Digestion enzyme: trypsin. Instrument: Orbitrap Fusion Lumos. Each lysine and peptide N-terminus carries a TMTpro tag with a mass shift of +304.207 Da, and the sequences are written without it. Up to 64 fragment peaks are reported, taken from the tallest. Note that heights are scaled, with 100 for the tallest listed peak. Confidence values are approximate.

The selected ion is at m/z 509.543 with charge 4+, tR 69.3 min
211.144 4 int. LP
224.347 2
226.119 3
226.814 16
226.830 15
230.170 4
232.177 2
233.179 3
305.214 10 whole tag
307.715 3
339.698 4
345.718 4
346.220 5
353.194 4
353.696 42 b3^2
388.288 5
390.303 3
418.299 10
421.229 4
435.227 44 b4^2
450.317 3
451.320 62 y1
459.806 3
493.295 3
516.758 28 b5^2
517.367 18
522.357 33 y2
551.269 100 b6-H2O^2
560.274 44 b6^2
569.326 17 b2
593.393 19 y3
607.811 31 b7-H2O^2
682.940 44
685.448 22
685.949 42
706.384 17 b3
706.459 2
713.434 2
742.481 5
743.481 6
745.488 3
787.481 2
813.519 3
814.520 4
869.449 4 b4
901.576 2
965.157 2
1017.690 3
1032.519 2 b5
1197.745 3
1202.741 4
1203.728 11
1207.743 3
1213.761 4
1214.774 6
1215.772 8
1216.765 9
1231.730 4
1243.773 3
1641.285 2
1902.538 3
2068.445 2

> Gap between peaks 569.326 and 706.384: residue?
With a residue mass of 137.059, histidine (H) matches the gap of 137.058.

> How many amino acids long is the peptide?
A total of 12 residues.

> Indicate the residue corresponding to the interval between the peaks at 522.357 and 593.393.
The gap amounts to 71.036; the matching residue is alanine (A) at residue mass 71.037.

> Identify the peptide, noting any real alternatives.
TYHYYSLPLAAK, 99%

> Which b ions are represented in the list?
b2, b3, b4, b5 and b6.

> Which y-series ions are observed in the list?
y1, y2 and y3.

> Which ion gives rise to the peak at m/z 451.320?
m/z 451.320 is y1: the last residue (K), charge 1+.

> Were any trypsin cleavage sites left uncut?
Missed cleavages: none.